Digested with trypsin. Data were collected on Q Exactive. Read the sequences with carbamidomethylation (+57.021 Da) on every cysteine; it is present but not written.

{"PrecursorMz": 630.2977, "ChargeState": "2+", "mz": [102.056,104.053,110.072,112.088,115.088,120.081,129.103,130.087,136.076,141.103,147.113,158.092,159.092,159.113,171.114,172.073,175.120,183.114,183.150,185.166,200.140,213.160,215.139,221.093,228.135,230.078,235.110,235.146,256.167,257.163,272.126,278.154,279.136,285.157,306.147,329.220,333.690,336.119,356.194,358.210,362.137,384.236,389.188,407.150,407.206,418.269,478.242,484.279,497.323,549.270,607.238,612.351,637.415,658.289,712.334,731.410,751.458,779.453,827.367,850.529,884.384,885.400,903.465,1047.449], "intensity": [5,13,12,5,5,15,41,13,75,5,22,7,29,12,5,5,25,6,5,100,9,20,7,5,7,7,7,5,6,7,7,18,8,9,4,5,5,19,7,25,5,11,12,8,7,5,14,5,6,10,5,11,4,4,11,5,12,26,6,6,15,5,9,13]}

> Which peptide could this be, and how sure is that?
LVYGDYAAEMK (high, 90%)

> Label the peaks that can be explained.
147.113 (y1); 278.154 (y2); 549.270 (y5); 712.334 (y6); 827.367 (y7); 884.384 (y8); 1047.449 (y9); 213.160 (b2); 129.103 (y1-H2O); 130.087 (y1-NH3); 389.188 (y3-H2O); 358.210 (b3-H2O); 185.166 (a2); 221.093 (int. YG); 235.110 (int. YA); 272.126 (int. AAE); 306.147 (int. YAA); 336.119 (int. YGD); 102.056 (imm. E); 104.053 (imm. M); 136.076 (imm. Y)